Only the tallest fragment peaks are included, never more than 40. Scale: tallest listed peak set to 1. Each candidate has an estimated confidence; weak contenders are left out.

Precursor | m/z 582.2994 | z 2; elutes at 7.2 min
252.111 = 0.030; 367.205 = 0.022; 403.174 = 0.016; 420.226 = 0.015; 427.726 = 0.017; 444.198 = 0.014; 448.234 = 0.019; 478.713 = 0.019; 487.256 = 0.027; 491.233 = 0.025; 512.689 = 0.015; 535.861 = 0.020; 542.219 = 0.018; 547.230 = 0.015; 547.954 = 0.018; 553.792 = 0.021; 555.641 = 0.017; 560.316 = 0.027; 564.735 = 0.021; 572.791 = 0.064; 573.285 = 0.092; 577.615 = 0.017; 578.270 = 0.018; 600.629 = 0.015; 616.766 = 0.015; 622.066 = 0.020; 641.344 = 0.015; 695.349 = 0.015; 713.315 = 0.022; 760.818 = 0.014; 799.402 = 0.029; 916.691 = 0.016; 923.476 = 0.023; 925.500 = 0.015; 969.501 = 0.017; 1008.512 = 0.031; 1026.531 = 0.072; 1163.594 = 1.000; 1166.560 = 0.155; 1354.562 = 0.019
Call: HGGLSPQPSQR - secure
Mass error: -0.1 ppm
Cleavages seen: 5 of 10
From protein: Integrin alpha-L (ITGAL, P20701)
Observed mass: 1162.584 Da
Explained peaks:
252.111 = 0.030 [b3]; 367.205 = 0.022 [unassigned]; 403.174 = 0.016 [unassigned]; 420.226 = 0.015 [unassigned]; 427.726 = 0.017 [unassigned]; 444.198 = 0.014 [unassigned]; 448.234 = 0.019 [y8-NH3^2+]; 478.713 = 0.019 [unassigned]; 487.256 = 0.027 [y4]; 491.233 = 0.025 [unassigned]; 512.689 = 0.015 [unassigned]; 535.861 = 0.020 [unassigned]; 542.219 = 0.018 [unassigned]; 547.230 = 0.015 [unassigned]; 547.954 = 0.018 [unassigned]; 553.792 = 0.021 [unassigned]; 555.641 = 0.017 [unassigned]; 560.316 = 0.027 [unassigned]; 564.735 = 0.021 [unassigned]; 572.791 = 0.064 [unassigned]; 573.285 = 0.092 [precursor-H2O^2+]; 577.615 = 0.017 [unassigned]; 578.270 = 0.018 [unassigned]; 600.629 = 0.015 [unassigned]; 616.766 = 0.015 [unassigned]; 622.066 = 0.020 [unassigned]; 641.344 = 0.015 [unassigned]; 695.349 = 0.015 [y6-NH3]; 713.315 = 0.022 [unassigned]; 760.818 = 0.014 [unassigned]; 799.402 = 0.029 [y7]; 916.691 = 0.016 [unassigned]; 923.476 = 0.023 [unassigned]; 925.500 = 0.015 [unassigned]; 969.501 = 0.017 [y9]; 1008.512 = 0.031 [y10-H2O]; 1026.531 = 0.072 [y10]; 1163.594 = 1.000 [precursor]; 1166.560 = 0.155 [unassigned]; 1354.562 = 0.019 [unassigned]

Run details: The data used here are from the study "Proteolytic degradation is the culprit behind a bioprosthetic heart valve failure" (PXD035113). Derived from Homo sapiens. Protein digestion was performed with trypsin. Source instrument: maXis.